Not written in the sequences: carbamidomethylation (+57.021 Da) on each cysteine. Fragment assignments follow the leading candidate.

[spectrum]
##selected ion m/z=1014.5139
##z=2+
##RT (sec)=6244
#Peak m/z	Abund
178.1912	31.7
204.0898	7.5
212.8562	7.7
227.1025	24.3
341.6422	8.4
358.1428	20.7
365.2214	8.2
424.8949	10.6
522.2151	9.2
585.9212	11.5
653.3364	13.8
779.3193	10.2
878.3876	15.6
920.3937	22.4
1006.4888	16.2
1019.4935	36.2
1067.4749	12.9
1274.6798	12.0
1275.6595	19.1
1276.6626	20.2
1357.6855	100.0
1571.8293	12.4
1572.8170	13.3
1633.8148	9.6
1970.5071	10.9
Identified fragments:
ion	m/z
y10	1019.4935
y13 +PLQ	1357.6855
y15 +TL	1571.8293
b2 +PE	227.1025
b3 +M	358.1428
b6-H2O	653.3364
Matches:
  PEMVTLPLQPSSTMGQVGR: probable, 90%
Modifications: none
Chemical formula: C86H146N24O28S2
Error: -2.3 ppm
Intensity explained: 45%
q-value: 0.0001
Taxon: Homo sapiens
Specificity: one end was not made by the enzyme
Residues the ladder does not order: P1-E2, T5-L6, P7-Q9, P10-R19

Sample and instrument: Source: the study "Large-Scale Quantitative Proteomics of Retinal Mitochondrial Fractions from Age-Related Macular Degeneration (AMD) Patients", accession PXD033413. Derived from Homo sapiens. The sample: material: retinal pigment epithelium, organelle-enriched fraction; clinical group: no AMD (Minnesota Grading System stage 1). For digestion, trypsin was used. Mass spectrometer: Orbitrap Fusion Lumos.